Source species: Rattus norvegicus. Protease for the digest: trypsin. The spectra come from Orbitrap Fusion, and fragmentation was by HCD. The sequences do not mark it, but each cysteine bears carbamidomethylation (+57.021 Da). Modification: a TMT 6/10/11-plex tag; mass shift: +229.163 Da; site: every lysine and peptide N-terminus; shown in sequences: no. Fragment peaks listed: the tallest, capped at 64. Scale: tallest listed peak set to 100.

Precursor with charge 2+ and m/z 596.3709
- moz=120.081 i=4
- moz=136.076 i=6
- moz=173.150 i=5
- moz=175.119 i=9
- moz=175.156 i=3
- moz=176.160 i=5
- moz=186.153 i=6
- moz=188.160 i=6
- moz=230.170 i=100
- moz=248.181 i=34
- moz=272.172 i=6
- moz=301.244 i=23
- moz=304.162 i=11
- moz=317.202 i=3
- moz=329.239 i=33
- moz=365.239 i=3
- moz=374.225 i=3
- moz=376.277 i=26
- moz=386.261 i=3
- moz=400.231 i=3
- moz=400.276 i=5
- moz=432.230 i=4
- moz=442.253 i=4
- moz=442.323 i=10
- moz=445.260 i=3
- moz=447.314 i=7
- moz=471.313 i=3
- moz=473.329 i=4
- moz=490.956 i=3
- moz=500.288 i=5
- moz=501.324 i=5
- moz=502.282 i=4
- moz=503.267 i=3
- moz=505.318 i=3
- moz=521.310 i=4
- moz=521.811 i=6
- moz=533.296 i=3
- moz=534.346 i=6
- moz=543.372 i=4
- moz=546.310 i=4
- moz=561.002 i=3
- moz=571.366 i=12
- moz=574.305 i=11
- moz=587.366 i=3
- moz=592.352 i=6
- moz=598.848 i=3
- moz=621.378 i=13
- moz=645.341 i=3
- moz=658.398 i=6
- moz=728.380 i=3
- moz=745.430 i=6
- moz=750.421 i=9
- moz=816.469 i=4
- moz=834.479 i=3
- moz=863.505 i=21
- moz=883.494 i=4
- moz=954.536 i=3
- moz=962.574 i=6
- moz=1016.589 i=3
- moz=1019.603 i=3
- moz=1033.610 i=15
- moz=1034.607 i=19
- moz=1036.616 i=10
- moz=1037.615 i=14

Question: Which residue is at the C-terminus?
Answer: Lysine, K.

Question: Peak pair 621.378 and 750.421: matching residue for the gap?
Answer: Here the gap is 129.043, a match for glutamate (E) with its residue mass of 129.043.

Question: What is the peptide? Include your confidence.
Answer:
1) VIESSAK [98%]

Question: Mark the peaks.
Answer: {"whole tag": 230.170, "a1": 301.244, "b1": 329.239, "y1": 376.277, "b2": 442.323, "y2": 447.314, "y3": 534.346, "a3": 543.372, "b3": 571.366, "precursor-H2O++": 587.366, "y4": 621.378, "b4": 658.398, "b5": 745.430, "y5": 750.421, "b6": 816.469, "y6": 863.505}

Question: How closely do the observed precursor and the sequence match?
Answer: Computed m/z 596.3711, giving -0.3 ppm error.

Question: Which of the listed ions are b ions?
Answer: b1, b2, b3, b4, b5 and b6.